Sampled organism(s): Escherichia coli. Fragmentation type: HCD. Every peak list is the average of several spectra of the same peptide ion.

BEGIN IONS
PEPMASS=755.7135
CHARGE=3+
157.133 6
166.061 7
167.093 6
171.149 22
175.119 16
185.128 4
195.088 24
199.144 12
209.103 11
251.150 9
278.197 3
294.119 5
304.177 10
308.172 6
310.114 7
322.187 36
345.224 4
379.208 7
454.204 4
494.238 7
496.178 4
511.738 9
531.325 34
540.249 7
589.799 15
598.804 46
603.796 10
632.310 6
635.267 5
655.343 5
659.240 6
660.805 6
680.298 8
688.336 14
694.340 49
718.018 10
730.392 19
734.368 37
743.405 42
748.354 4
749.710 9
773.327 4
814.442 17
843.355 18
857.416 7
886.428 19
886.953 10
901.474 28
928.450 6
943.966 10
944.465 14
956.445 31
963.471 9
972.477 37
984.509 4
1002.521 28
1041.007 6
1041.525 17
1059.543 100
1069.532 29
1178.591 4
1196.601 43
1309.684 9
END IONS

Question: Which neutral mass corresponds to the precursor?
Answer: Result 2264.119 Da; calc: (m/z − 1.00728) × 3.

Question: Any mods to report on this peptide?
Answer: Yes, it has deamidation on N5.

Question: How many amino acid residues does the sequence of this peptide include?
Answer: The peptide has 22 residues.

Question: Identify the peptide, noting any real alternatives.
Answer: LAHGN[Deamidated]GEYLIHGTSAPDSVGLR 0.99

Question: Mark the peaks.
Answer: y11 1059.543; y20^3+ 694.340; y12^2+ 598.804; y12 1196.601; y7 743.405; y19^2+ 972.477; b3 322.187; y5 531.325; b9 956.445; b10 1069.532; y9 901.474; y10 1002.521; int HG 195.088; b8 843.355; y8 814.442; y11-H2O 1041.525; y1 175.119; y12-H2O^2+ 589.799; y18^2+ isotope 944.465; int AH 209.103; b3-H2O 304.177; y21^3+ 718.018; y18^2+ 943.966; b11^2+ 603.796; y19-H2O^2+ 963.471; int IH 251.150; y13 1309.684; parent-H2O^3+ 749.710; b7 680.298; int HGN[Deamidated] 310.114; b4 379.208; b5 494.238; b12^2+ 632.310; a2 157.133; a9 928.450; y20^2+ 1041.007; int IHG 308.172; int HG-CO 167.093; y13^2+ 655.343; y12-H2O 1178.591; y10-H2O 984.509; y3 345.224; b2 185.128